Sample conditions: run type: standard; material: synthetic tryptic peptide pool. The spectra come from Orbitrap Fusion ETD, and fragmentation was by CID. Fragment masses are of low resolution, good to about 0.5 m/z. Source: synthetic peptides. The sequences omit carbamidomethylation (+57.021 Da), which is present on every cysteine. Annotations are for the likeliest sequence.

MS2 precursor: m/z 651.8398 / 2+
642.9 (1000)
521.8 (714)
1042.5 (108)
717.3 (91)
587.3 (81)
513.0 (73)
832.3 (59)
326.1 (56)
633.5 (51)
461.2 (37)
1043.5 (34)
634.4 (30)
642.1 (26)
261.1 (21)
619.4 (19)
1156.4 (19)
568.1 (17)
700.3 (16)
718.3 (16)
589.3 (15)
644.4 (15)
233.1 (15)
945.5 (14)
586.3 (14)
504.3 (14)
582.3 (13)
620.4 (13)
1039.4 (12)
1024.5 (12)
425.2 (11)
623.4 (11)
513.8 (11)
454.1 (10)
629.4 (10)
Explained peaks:
461.2 → y4
717.3 → y6
832.3 → y7
587.3 → y10++
233.1 → a2
521.8 → y9++ or b9++
1042.5 → b9 or y9
642.9 → p-H2O++
718.3 → y6 iso1
Potential peptides:
#1 EMPIDQKSLNK [99%]
Modifications: none
Monoisotopic mass: 1301.6649 Da
Share of listed intensity explained: 80%
Observed mass: 1301.665 Da
Stretches of unproven order: M2-I4, Q6-K7, S8-K11